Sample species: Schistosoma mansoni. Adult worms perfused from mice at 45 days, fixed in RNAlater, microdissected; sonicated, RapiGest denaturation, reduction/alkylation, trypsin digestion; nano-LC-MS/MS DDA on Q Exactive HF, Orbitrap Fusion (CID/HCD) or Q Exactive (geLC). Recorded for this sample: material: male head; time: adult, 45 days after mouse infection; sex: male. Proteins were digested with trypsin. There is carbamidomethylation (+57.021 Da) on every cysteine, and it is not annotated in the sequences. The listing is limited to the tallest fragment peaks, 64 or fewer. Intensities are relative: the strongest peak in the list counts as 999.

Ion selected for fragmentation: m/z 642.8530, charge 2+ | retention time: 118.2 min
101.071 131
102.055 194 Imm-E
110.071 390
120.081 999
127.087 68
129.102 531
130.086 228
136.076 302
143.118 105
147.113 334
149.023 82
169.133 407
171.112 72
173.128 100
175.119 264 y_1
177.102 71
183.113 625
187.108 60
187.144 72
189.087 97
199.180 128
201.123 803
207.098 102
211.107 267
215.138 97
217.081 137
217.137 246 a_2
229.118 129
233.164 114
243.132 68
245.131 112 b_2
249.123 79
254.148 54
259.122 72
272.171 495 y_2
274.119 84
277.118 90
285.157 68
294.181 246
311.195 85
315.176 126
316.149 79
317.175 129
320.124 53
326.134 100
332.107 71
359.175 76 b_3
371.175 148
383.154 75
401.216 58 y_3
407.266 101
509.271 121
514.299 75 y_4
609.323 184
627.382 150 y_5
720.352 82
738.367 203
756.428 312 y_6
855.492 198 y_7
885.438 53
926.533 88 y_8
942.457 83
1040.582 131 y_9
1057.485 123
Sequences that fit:
1. LMNAVELIEPR (prob. 0.99)
Mods: none; Calculated monoisotopic mass: 1283.6908 Da; Intensity explained: 21%; Bonds covered: 9 of 10
Further peaks fit a co-eluting peptide: EVDGFESDLFK (2+), giving y_1 147.11, b_2 229.12, y_2 294.18, y_3 407.27, y_5 609.32, y_6 738.37, y_7 885.44, y_8 942.46, y_9 1057.49